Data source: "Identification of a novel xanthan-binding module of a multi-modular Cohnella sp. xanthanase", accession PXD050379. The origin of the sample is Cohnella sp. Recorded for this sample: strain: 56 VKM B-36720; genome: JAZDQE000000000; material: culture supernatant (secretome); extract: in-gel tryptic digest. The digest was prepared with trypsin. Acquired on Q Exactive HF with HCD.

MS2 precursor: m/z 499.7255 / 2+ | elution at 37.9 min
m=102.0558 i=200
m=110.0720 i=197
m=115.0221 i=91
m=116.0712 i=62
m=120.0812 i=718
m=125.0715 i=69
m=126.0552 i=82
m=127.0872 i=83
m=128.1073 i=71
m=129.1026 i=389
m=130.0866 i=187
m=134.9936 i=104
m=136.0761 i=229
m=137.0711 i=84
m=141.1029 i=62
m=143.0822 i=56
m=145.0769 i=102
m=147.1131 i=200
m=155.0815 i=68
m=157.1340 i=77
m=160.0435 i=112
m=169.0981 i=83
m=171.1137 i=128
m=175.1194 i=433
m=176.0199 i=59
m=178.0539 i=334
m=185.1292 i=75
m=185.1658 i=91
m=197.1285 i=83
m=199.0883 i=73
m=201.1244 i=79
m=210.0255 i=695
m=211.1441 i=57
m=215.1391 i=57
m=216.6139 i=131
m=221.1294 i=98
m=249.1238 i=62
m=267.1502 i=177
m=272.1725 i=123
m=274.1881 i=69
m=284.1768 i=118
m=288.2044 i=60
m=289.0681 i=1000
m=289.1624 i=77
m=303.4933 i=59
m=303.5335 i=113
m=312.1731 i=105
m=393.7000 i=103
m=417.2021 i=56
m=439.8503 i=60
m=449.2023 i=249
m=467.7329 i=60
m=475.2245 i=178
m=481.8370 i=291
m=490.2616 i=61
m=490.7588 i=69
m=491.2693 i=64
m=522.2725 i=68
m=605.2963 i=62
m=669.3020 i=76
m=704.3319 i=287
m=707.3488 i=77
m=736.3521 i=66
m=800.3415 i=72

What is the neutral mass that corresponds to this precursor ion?
By the relation M = (m/z − 1.00728) × 2, M is 997.436 Da.

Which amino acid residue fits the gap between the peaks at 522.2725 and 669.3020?
Peak-to-peak difference 147.0295; matches methionine (M) with oxidation, residue mass 147.0354.

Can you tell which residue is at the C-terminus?
Arginine, R.

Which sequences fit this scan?
TPMM[+15.9949]EAFR
Assignment confidence: very likely, 95%

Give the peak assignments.
102.0558 immonium E, 120.0812 immonium F, 171.1137 a(2), 175.1194 y(1), 417.2021 y(7)-64^2, 449.2023 y(7)^2, 522.2725 y(4), 669.3020 y(5), 800.3415 y(6)

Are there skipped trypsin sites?
No missed cleavages.

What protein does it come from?
Cell division protein FtsZ (ftsZ, A0ABT6TJY6, Cohnella hashimotonis), residues 177 to 184.

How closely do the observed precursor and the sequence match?
theoretical_mz=499.7253; error=+0.3 ppm.